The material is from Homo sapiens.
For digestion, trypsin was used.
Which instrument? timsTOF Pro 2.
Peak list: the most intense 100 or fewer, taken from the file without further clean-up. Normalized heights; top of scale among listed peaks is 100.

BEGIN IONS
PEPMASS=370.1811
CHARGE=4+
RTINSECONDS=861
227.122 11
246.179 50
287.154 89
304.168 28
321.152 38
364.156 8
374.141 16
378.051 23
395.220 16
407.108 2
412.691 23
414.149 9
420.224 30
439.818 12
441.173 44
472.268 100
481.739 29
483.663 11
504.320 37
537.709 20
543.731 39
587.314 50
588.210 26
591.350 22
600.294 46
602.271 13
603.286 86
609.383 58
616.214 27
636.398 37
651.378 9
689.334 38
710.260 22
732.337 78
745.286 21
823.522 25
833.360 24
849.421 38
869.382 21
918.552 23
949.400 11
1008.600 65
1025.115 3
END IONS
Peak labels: 246.179 = y_2 | 287.154 = b_2-NH3 | 304.168 = b_2 | 364.156 = int. HPE | 472.268 = y_4 | 543.731 = b_9-NH3^2 | 603.286 = b_5 | 732.337 = b_6 | 869.382 = b_7
Best candidate: FRPSDEHHPEVK
How sure: high
Modifications: none
Calculated monoisotopic mass: 1476.7110 Da
Precursor error: -10.6 ppm
Share of listed intensity explained: 36%
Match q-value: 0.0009
Protein match: Phospholysine phosphohistidine inorganic pyrophosphate phosphatase (LHPP, Q9H008)
Protein positions: 238-249
Organism: Homo sapiens
Neutral mass: 1476.695 Da